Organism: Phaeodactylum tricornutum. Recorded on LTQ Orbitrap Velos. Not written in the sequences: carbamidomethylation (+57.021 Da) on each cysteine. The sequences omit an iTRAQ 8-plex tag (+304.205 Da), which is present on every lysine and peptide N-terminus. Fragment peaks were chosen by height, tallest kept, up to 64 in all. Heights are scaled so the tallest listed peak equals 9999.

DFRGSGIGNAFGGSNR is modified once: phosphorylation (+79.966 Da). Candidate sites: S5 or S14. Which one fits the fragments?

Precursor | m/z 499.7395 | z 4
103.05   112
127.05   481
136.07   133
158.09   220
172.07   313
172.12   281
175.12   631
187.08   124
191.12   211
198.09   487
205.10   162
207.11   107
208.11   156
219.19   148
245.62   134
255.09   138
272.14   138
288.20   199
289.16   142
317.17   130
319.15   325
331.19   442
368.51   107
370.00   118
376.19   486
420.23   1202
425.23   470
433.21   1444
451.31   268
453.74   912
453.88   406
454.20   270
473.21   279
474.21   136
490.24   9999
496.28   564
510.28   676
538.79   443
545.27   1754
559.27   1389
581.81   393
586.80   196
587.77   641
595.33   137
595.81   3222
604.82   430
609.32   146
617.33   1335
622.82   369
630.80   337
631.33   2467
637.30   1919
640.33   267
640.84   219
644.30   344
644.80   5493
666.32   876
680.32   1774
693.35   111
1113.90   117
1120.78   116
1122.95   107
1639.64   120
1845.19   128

Judged by y5 at 490.24, y6 at 637.30 and b9 2+ at 644.80, the fit is to S5 and not to S14. The residue carrying it is S5: DFRGS[Phospho]GIGNAFGGSNR.

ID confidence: 0.99
What each peak is: 158.09 is y1-NH3, 172.07 is int GN, 175.12 is y1, 205.10 is int FG, 208.11 is y4-H2O 2+, 245.62 is y5 2+, 272.14 is y2-NH3, 289.16 is y2, 319.15 is y6 2+, 376.19 is y3, 420.23 is b1, 425.23 is b5-H3PO4 2+, 433.21 is y4, 453.74 is b6-H3PO4 2+, 473.21 is y5-NH3, 474.21 is b5 2+, 490.24 is y5, 510.28 is b7-H3PO4 2+, 538.79 is b8-H3PO4 2+, 559.27 is b7 2+, 587.77 is b8 2+, 595.81 is b9-H3PO4 2+, 631.33 is b10-H3PO4 2+, 637.30 is y6, 644.80 is b9 2+, 666.32 is y14-H3PO4 2+, 680.32 is b10 2+